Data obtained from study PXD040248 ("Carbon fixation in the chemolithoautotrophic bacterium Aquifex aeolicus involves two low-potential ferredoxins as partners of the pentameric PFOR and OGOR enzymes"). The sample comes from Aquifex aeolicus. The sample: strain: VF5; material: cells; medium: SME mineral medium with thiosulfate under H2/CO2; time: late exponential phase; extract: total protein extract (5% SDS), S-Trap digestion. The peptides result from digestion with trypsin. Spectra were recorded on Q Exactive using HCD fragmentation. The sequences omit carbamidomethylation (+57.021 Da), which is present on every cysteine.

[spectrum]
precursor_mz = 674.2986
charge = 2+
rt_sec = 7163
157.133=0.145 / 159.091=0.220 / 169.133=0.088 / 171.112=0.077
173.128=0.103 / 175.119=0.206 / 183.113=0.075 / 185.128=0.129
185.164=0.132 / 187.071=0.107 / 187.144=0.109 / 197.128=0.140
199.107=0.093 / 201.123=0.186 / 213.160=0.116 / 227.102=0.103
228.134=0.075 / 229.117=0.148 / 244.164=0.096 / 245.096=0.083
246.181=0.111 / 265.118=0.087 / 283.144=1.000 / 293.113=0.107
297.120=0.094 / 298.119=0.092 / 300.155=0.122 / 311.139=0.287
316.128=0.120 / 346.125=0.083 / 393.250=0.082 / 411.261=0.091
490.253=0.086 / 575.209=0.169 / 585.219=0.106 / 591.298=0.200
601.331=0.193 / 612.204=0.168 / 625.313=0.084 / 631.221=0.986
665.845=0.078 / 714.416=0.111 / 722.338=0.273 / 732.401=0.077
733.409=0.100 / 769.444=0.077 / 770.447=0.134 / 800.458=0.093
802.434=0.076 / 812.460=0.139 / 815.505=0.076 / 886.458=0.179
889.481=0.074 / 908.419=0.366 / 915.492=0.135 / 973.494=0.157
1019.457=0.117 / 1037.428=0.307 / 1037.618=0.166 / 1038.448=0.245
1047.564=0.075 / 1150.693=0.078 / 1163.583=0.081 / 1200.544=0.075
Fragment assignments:
- y2, 246.181
- y4, 490.253
- y5, 591.298
- y6, 722.338
- y7, 908.419
- b2, 311.139
- y8-H2O, 1019.457
- a2, 283.144
- TDE internal, 346.125
- immonium W, 159.091
Best hit: FYEWMTDEVK (prob. 0.99)
PTMs: none; Share of listed intensity explained: 27%; Cleavages seen: 6 of 9; Source protein: Ferredoxin oxidoreductase beta subunit (forB2, O67230); Protein positions: 264-273; Precursor neutral mass: 1346.583 Da; Residues the ladder does not order: F1-Y2, D7-E8, V9-K10